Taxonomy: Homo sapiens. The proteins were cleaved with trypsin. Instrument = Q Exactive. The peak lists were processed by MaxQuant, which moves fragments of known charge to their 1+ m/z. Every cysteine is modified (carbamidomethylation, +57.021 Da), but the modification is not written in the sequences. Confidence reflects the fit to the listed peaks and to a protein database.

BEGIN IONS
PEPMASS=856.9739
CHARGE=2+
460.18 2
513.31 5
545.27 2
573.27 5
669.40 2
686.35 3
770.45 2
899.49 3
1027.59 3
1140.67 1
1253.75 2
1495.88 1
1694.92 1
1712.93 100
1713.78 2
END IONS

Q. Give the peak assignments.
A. 513.31 y5; 669.40 y7 +GV; 770.45 y8 +T; 899.49 y9 +E; 1027.59 y10 +K; 1140.67 y11 +I; 1253.75 y12 +L; 1495.88 y14 +LE; 460.18 b4; 573.27 b5 +L; 686.35 b6 +I; 545.27 a5; 1712.93 prec

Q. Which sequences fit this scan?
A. GCLELIKETGVPIAGR (confidence 0.99)

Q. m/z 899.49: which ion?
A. m/z 899.49 is due to y9, that is, the last 9 residues (ETGVPIAGR), charge 1+.

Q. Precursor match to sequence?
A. Calc. m/z 856.9718, error +2.4 ppm.

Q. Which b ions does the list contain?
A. b4, b5 and b6.